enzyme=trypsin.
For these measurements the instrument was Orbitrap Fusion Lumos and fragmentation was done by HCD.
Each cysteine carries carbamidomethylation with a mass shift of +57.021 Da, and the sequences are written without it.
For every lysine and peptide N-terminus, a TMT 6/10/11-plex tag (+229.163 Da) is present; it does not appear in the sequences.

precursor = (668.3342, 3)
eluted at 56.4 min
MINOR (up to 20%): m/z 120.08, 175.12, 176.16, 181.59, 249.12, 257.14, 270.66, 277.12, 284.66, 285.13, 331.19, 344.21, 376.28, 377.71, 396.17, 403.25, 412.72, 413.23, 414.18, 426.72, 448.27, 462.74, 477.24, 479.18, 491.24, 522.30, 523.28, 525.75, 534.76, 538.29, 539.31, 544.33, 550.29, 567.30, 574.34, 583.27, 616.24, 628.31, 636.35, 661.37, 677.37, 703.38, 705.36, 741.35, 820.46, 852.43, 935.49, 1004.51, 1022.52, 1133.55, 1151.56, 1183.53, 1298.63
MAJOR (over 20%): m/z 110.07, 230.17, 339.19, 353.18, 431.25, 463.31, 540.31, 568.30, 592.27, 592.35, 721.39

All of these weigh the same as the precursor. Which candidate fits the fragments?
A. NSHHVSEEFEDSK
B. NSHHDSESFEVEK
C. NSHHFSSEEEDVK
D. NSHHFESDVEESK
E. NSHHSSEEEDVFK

D; NSHHFESDVEESK.

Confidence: very strong, 99%
Assignments: y1+ = 376.28, y2+ = 463.31, y3+ = 592.35, y4+ = 721.39, y5+ = 820.46, y6+ = 935.49, y7+ = 1022.52, y8+ = 1151.56, y9+ = 1298.63, b1+ = 344.21, b2+ = 431.25, b3+ = 568.30, b3++ = 284.66, b4+ = 705.36, b4++ = 353.18, b5+ = 852.43, b5++ = 426.72, b6++ = 491.24, b7++ = 534.76, b8+ = 1183.53, b8++ = 592.27, y3-H2O+ = 574.34, y4-H2O+ = 703.38, y7-H2O+ = 1004.51, y8-H2O+ = 1133.55, b2-H2O+ = 413.23, b3-H2O+ = 550.29, b7-H2O++ = 525.75, b8-H2O++ = 583.27, a2+ = 403.25, a3+ = 540.31, a4+ = 677.37, FE-CO internal = 249.12, HF-CO internal = 257.14, FE internal = 277.12, HF internal = 285.13, HFE-H2O internal = 396.17, HFE internal = 414.18, FESD internal = 479.18, imm(H) = 110.07, imm(F) = 120.08, intact tag = 230.17